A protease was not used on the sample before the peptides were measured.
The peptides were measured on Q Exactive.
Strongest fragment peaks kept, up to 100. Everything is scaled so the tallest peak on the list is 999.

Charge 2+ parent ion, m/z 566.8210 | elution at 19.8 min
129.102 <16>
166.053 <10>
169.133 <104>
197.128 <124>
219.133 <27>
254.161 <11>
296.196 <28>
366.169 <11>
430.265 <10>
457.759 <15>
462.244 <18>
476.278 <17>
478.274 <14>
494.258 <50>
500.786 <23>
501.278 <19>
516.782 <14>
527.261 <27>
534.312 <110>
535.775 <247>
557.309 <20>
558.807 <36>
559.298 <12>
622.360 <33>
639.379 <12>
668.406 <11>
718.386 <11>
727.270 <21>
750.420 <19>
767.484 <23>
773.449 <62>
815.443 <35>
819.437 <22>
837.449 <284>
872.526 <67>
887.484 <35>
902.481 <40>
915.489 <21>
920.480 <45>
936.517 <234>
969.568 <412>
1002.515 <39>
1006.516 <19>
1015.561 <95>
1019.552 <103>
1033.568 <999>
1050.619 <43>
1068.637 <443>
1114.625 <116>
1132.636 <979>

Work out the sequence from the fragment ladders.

Given a precursor m/z of 566.8210 and a charge of 2+, the neutral mass equals 1131.627 Da.

y ions: C-terminus first, starting mass water plus a proton (19.018):
y2 219.133: +200.115 = perhaps L/I + S, or T + V (order unknown)
y3 366.169: +147.036 = M(+15.99)
y4 494.258: +128.089 = K
y5 622.360: +128.102 = K
y6 750.420: +128.060 = Q
y7 837.449: +87.029 = S
y8 936.517: +99.068 = V
y9 1033.568: +97.051 = P
From the final y ion to the whole peptide (MH+): 99.07 = V

The b series goes from the N-terminus, and its starting value is a proton (1.007):
b2 197.128: +196.121 = perhaps P + V (order unknown)
b3 296.196: +99.068 = V
b? 639.379: +343.183 = a stretch of undetermined residues

Partial sequence: VPVSQKKM[+15.9949](200.115 Da).

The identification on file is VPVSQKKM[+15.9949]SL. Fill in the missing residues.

200.115 Da is SL, whose residues add up to 200.116.
The peptide's calculated mass is 1131.632 Da.

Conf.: confident, 99%
Matched peaks:
m/z 219.13: y2
m/z 366.17: y3
m/z 494.26: y4
m/z 622.36: y5
m/z 750.42: y6
m/z 837.45: y7
m/z 936.52: y8
m/z 1033.57: y9
m/z 197.13: b2
m/z 296.20: b3
m/z 639.38: b6
m/z 457.76: b8++
m/z 501.28: b9++
m/z 430.27: y4-CH4SO
m/z 773.45: y7-CH4SO
m/z 819.44: y7-H2O
m/z 969.57: y9-CH4SO
m/z 1015.56: y9-H2O
m/z 169.13: a2
m/z 1132.64: precursor
m/z 668.41: internal PVSQKK